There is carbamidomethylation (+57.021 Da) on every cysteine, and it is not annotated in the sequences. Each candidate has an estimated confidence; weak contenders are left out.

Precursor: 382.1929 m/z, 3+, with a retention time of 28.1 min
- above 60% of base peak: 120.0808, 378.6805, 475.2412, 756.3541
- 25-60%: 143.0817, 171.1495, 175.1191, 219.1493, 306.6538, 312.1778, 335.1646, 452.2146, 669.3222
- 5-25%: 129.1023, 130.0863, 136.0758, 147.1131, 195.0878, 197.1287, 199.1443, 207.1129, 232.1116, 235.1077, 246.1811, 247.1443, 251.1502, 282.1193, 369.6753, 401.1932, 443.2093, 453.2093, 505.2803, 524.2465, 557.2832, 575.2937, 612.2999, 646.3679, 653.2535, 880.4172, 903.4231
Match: [+43.0058]-VVFSGHYHR (99%)
Mods: carbamylation on the N-terminus | Chemical formula: C52H73N17O13 | Precursor error: -0.4 ppm | Protein: Serine/threonine-protein phosphatase CPPED1 (CPPED1, Q9BRF8) | Position in protein: 242-250 | Protein's organism: Homo sapiens
Annotated peaks: 120.0808 [immonium F]; 136.0758 [immonium Y]; 143.0817 [b1]; 175.1191 [y1]; 195.0878 [internal GH]; 207.1129 [internal FS-CO]; 219.1493 [internal VF-CO]; 235.1077 [internal FS]; 247.1443 [internal VF]; 282.1193 [internal SGH]; 306.6538 [y4^2]; 312.1778 [y2]; 335.1646 [y5^2]; 369.6753 [y6-H2O^2]; 378.6805 [y6^2]; 443.2093 [y7-H2O^2]; 452.2146 [y7^2]; 475.2412 [y3]; 612.2999 [y4]; 669.3222 [y5]; 756.3541 [y6]; 903.4231 [y7]

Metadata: This sample is of Homo sapiens origin. Experimental condition: clinical group: histologically normal; time: adult; material: monocytes; extract: basic reversed-phase peptide fractionation; method: basic reversed-phase fractionation, LTQ Orbitrap Elite; fraction: 15. The peptides come from proteins digested with trypsin. Ion dissociation was performed by HCD.